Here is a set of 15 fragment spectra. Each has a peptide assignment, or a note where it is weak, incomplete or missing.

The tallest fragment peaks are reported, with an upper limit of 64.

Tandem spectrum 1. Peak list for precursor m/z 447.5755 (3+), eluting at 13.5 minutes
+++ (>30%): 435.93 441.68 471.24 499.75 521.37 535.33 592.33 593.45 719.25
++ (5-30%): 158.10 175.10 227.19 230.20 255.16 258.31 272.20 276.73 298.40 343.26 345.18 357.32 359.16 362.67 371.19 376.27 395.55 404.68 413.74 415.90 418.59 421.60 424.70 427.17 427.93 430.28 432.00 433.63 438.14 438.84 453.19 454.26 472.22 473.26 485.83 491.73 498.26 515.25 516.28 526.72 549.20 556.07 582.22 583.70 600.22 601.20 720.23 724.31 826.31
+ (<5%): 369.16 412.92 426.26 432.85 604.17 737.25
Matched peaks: {"y1": 175.10, "y2": 272.20, "y3": 343.26, "y4": 471.24, "y5": 600.22, "y7": 826.31, "y7(2+)": 413.74, "y8(2+)": 491.73, "b1": 359.16, "b2": 515.25, "b2(2+)": 258.31, "b4(2+)": 371.19, "b5(2+)": 435.93, "b6(2+)": 499.75, "b7(2+)": 535.33, "b8(2+)": 583.70, "y1-NH3": 158.10, "y2-NH3": 255.16, "b2-NH3": 498.26, "prec-H2O(3+)": 441.68, "y4 M+1": 472.22, "y5 M+1": 601.20}
Call: (+229.16)-ERPEEQAPR, 0.99
Chemical formula: C53[13C]4H94N17[15N]O19

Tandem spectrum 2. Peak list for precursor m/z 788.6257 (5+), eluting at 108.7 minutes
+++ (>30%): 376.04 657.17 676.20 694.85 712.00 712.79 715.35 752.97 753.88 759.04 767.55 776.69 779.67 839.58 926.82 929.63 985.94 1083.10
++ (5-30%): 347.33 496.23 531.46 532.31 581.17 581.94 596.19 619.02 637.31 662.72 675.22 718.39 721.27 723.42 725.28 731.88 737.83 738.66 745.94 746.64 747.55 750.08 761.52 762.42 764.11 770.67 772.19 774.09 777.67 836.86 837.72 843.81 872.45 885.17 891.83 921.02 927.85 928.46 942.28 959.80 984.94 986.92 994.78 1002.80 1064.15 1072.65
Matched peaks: {"y3": 596.19, "y16(2+)": 984.94, "y16(3+)": 657.17, "y17(3+)": 694.85, "y21(3+)": 839.58, "y26(3+)": 1002.80, "b16(2+)": 985.94, "y4(2+) or b4(2+)": 347.33, "y1 or y5(2+)": 376.04}
Call: (+229.16)-VFC(+57.02)GQLGAVYVFSEALNPAQIFAVHQLGPGYK(+229.16), 0.99
Chemical formula: C179[13C]8H282N42[15N]2O47S

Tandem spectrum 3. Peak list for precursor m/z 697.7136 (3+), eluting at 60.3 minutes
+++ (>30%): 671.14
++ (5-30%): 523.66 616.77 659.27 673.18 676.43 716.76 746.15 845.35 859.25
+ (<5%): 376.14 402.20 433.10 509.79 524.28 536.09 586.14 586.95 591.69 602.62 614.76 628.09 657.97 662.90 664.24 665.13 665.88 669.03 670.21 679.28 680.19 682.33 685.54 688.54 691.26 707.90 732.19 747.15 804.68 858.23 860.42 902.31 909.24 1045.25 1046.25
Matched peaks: {"y4": 659.27, "y5": 746.15, "y6": 859.25, "y11(2+)": 732.19, "y13(2+)": 845.35, "b2": 402.20, "b4": 628.09, "b7": 909.24, "b9(2+)": 616.77, "b10(2+)": 673.18, "b11(2+)": 716.76, "b14(2+)": 858.23, "y5 M+1": 747.15, "y6 M+1": 860.42}
Call: (+229.16)-GDPEPAIHWISPEGK(+229.16), 0.99
Chemical formula: C90[13C]8H149N21[15N]2O27

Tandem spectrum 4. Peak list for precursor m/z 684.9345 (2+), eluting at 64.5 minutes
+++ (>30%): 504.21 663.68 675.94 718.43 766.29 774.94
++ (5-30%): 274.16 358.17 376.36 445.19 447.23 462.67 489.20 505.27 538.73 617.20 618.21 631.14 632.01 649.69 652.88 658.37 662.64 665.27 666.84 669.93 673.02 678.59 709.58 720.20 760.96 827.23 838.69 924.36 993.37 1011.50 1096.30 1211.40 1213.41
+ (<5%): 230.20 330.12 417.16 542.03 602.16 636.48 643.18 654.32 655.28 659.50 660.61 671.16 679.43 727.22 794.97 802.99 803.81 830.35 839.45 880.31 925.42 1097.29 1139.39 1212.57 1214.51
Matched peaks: {"y1": 376.36, "y2": 489.20, "y3": 602.16, "y6": 924.36, "y6(2+)": 462.67, "y7": 1011.50, "b1": 358.17, "b2": 445.19, "b3": 542.03, "b6": 880.31, "b7": 993.37, "a1": 330.12, "a2": 417.16, "prec-H2O(2+)": 675.94, "y6 M+1": 925.42}
Call: (+229.16)-QSPPQLIK(+229.16), 0.90
Chemical formula: C57[13C]8H111N13[15N]2O16

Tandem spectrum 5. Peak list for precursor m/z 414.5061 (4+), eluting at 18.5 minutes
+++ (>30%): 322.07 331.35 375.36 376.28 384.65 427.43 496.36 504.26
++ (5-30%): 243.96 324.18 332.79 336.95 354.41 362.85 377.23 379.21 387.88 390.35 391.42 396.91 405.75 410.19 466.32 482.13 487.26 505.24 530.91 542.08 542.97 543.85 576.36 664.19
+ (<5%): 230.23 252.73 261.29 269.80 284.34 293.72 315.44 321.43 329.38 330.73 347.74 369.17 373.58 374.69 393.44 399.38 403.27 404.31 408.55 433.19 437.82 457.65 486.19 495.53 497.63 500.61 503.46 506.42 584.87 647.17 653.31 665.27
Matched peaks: {"y2": 504.26, "y3": 664.19, "y3(2+)": 332.79, "y6(2+)": 466.32, "b2(2+)": 362.85, "b5(2+)": 496.36, "b5(3+)": 331.35, "b6(2+)": 576.36, "b6(3+)": 384.65, "b7(3+)": 427.43, "y2-NH3 or b5-H2O(2+)": 487.26, "prec-H2O(4+)": 410.19, "y2 M+1": 505.24, "y3 M+1": 665.27}
Call: (+229.16)-K(+229.16)HGPIC(+57.02)QK(+229.16), 0.99
Chemical formula: C65[13C]12H130N17[15N]3O17S

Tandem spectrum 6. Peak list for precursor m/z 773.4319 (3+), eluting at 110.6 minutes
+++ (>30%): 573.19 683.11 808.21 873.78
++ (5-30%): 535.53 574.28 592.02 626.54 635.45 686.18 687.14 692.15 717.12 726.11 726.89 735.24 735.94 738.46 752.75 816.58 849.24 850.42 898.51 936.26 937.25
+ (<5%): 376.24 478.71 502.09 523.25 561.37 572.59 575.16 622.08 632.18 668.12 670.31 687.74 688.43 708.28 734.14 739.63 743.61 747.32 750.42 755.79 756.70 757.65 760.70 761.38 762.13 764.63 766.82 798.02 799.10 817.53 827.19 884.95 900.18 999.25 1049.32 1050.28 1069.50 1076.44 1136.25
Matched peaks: {"y5": 573.19, "y6": 686.18, "y7": 849.24, "y8": 936.26, "y9": 1049.32, "y13(2+)": 738.46, "b10(2+)": 592.02, "b11(2+)": 635.45, "b12(2+)": 692.15, "b13(2+)": 735.24, "b15(2+)": 873.78, "b12-H2O(2+)": 683.11, "b14-H2O(2+)": 808.21, "y5 M+1": 574.28, "y6 M+1": 687.14, "y7 M+1": 850.42, "y8 M+1": 937.25}
Call: (+229.16)-AADAVGEILLSLSYLPTAER, 0.90
Chemical formula: C101[13C]4H173N24[15N]O33

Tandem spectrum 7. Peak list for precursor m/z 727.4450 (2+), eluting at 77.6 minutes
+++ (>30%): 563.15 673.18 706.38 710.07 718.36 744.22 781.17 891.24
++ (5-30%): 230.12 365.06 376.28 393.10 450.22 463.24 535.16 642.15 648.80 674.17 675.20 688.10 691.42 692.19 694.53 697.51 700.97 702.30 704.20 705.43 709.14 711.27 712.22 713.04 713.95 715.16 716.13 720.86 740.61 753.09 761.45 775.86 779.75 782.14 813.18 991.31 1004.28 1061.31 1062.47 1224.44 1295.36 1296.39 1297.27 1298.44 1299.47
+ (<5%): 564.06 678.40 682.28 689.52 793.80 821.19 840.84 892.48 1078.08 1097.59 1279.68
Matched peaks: {"y1": 376.28, "y2": 463.24, "y4": 673.18, "y5": 744.22, "y6": 891.24, "y7": 1004.28, "y8": 1061.31, "b1": 393.10, "b2": 450.22, "b3": 563.15, "b4": 710.07, "b5": 781.17, "b7": 991.31, "b4-H2O": 692.19, "a1": 365.06, "a3": 535.16, "prec-H2O(2+)": 718.36, "b3 M+1": 564.06, "y4 M+1": 674.17, "b5 M+1": 782.14, "y8 M+1": 1062.47}
Call: (+229.16)-YGIFAPLSK(+229.16), 0.99
Chemical formula: C65[13C]8H114N12[15N]2O16

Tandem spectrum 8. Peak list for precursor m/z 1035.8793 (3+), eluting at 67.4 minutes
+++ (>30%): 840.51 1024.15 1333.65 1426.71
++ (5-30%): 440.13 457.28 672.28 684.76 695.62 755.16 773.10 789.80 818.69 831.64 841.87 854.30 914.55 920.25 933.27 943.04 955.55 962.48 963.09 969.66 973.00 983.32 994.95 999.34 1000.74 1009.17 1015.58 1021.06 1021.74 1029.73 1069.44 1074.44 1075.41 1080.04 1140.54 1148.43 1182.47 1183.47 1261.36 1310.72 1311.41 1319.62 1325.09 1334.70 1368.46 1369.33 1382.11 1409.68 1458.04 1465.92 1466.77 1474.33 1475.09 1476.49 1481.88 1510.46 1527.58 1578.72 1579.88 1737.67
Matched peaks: {"y4": 440.13, "y6": 854.30, "y7": 955.55, "y8": 1069.44, "y9": 1182.47, "y10": 1368.46, "y10(2+)": 684.76, "y11": 1481.88, "y12": 1578.72, "y12(2+)": 789.80, "y13(2+)": 840.51, "y20(2+)": 1261.36, "b2": 457.28, "b4": 672.28, "b5": 773.10, "b6": 933.27, "b8": 1148.43, "b9": 1311.41, "b10": 1426.71, "b11": 1527.58, "b13": 1737.67, "b14(2+)": 962.48, "b19(2+)": 1333.65, "b22(2+)": 1465.92, "b5-H2O or b11-H2O(2+)": 755.16, "y22(2+) or b20(2+)": 1382.11, "prec-H2O(3+)": 1029.73, "y9 M+1": 1183.47, "y10 M+1": 1369.33, "y12 M+1": 1579.88}
Call: (+229.16)-LNQSTC(+57.02)TNYDTPLWLNTGK(+229.16)PPAR, 0.99
Chemical formula: C131[13C]8H219N35[15N]2O41S

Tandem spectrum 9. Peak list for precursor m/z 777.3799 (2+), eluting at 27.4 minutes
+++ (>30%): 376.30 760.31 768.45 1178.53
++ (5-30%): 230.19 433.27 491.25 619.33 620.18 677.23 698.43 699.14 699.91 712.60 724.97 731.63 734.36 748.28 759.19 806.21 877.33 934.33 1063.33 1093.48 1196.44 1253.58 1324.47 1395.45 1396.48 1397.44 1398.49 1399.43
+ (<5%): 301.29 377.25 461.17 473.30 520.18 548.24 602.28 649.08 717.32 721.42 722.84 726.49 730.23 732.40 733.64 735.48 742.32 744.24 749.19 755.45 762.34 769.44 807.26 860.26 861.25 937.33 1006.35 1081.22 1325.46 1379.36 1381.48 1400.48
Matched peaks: {"y1": 376.30, "y2": 491.25, "y4": 748.28, "y5": 877.33, "y6": 1006.35, "y7": 1093.48, "y8": 1253.58, "b2": 461.17, "b3": 548.24, "b4": 677.23, "b5": 806.21, "b6": 934.33, "b7": 1063.33, "b8": 1178.53, "y2-H2O": 473.30, "y3-H2O": 602.28, "y4-H2O": 730.23, "y5-NH3": 860.26, "a2": 433.27, "a3": 520.18, "prec-H2O(2+)": 768.45, "y1 M+1": 377.25, "y4 M+1": 749.19, "b5 M+1": 807.26}
Call: (+229.16)-AC(+57.02)SEEQEDK(+229.16), 0.99
Chemical formula: C57[13C]8H106N14[15N]2O25S

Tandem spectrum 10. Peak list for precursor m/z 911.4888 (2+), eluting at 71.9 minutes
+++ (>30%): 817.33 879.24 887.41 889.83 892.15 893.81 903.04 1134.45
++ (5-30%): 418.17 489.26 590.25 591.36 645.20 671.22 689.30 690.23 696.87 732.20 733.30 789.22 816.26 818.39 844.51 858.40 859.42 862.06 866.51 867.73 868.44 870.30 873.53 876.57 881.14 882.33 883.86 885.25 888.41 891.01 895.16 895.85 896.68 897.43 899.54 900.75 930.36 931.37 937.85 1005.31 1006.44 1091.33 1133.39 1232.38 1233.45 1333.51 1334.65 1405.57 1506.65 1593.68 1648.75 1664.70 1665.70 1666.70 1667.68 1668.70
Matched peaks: {"y6": 645.20, "y7": 732.20, "y8": 892.15, "y9": 1005.31, "y10": 1133.39, "y11": 1232.38, "y12": 1333.51, "b2": 418.17, "b3": 489.26, "b4": 590.25, "b5": 689.30, "b6": 817.33, "b7": 930.36, "b5-H2O": 671.22, "a6": 789.22, "a13": 1506.65, "b5 M+1": 690.23, "b6 M+1": 818.39}
Call: (+229.16)-STATVQIC(+57.02)SGSVNLR, 0.99
Chemical formula: C72[13C]4H133N22[15N]O26S

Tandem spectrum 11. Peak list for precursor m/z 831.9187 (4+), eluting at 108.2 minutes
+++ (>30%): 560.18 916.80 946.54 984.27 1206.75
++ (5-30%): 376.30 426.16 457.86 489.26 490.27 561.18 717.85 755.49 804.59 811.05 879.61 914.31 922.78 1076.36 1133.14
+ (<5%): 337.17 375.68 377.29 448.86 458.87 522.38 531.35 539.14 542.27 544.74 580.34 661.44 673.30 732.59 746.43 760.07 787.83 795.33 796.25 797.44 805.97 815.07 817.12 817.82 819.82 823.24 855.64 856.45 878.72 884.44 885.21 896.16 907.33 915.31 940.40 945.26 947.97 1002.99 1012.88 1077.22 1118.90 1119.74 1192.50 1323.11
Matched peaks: {"y1": 376.30, "y2": 489.26, "y3": 560.18, "y4": 673.30, "y4(2+)": 337.17, "y7": 914.31, "y7(2+)": 457.86, "y8(2+)": 531.35, "y17(2+)": 1118.90, "b12(2+)": 805.97, "y1 M+1": 377.29, "y2 M+1": 490.27, "y3 M+1": 561.18, "y7 M+1": 915.31}
Call: (+229.16)-IEQLC(+57.02)SGAAYC(+57.02)QFMDM(+15.99)LFPGSIALK(+229.16), 0.70; (+229.16)-IEQLC(+57.02)SGAAYC(+57.02)QFM(+15.99)DMLFPGSIALK(+229.16), 0.20
Localization is not certain.

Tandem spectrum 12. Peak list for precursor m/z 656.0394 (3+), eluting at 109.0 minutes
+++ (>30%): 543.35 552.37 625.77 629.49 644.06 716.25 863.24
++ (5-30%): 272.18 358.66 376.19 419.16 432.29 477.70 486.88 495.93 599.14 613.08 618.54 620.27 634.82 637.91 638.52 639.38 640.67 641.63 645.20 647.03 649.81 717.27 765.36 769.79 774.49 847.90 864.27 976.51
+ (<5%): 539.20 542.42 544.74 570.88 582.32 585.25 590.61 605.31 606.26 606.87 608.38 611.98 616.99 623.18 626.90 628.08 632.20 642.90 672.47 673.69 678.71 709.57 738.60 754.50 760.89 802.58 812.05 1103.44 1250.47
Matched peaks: {"y3": 419.16, "y6": 716.25, "y6(2+)": 358.66, "y7": 863.24, "y7(2+)": 432.29, "y8": 976.51, "y9(2+)": 539.20, "b3": 543.35, "b8(2+)": 495.93, "b9": 1103.44, "b9(2+)": 552.37, "b10": 1250.47, "b10(2+)": 625.77, "b14(2+)": 847.90, "y11-H2O(2+)": 639.38, "b4-H2O": 582.32, "b8-H2O(2+)": 486.88, "b13-H2O(2+)": 765.36, "y6 M+1": 717.27, "y7 M+1": 864.27}
Call: (+229.16)-LSLGAMSTLFPSLFPR, 0.99
Chemical formula: C89[13C]4H149N20[15N]O23S

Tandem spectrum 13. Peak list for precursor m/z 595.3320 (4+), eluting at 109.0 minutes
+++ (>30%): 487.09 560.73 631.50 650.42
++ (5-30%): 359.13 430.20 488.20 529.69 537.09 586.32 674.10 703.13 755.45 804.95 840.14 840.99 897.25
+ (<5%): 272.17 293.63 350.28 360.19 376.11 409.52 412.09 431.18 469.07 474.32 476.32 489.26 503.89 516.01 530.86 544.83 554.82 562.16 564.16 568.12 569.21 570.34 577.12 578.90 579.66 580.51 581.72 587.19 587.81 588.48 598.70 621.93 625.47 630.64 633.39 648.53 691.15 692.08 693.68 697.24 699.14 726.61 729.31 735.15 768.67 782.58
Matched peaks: {"y2": 272.17, "y3": 359.13, "y4": 430.20, "y5": 487.09, "y6": 586.32, "b11(2+)": 755.45, "b12(2+)": 804.95, "b13(2+)": 840.14, "b14(2+)": 897.25, "y3 M+1": 360.19, "y4 M+1": 431.18, "y5 M+1": 488.20, "y6 M+1": 587.19}
Call: (+229.16)-LLHTADVC(+57.02)QLEVALVGASPR, 0.99
Chemical formula: C101[13C]4H177N28[15N]O31S

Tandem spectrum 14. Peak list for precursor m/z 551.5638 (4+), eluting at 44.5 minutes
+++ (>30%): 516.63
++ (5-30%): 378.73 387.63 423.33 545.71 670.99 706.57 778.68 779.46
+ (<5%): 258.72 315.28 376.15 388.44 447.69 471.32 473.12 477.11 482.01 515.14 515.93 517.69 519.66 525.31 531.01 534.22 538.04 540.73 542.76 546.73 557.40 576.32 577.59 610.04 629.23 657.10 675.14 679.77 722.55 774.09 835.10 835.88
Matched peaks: {"y3": 534.22, "b5": 675.14, "b12(2+)": 722.55, "b13(2+)": 778.68, "y10-H2O(2+)": 670.99}
Call: (+229.16)-AAESSVAPSREELLGTK(+229.16), 0.99
Chemical formula: C89[13C]8H165N23[15N]2O32

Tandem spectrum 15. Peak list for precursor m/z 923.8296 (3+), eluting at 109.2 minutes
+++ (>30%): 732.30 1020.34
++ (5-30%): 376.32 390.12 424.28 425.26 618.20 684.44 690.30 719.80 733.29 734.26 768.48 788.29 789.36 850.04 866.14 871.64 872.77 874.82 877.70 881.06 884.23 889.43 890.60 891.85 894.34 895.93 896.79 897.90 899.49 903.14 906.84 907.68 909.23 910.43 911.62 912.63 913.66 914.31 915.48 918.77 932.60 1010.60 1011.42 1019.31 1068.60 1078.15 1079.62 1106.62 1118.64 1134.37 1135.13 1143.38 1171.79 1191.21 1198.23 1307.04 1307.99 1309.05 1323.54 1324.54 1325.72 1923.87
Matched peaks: {"y1": 376.32, "y3(2+)": 424.28, "y7": 1323.54, "y9(2+)": 768.48, "y11(2+)": 889.43, "y15(2+)": 1134.37, "b1": 390.12, "b4": 732.30, "b15(2+)": 1019.31, "b4 M+1": 733.29}
Call: (+229.16)-C(+57.02)INDPYLEVLETMDNK(+229.16)K(+229.16), 0.99
Chemical formula: C113[13C]12H204N25[15N]3O37S2

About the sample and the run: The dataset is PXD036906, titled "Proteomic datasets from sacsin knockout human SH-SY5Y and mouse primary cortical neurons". Sample: Mus musculus. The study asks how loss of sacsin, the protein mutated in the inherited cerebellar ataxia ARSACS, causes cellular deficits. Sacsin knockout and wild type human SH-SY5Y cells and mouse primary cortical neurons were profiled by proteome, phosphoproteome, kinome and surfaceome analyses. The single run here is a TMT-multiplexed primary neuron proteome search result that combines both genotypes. Proteolysis was carried out with trypsin. Ion dissociation was performed by CID. Fragments were measured at unit resolution, so match them within 0.5 m/z.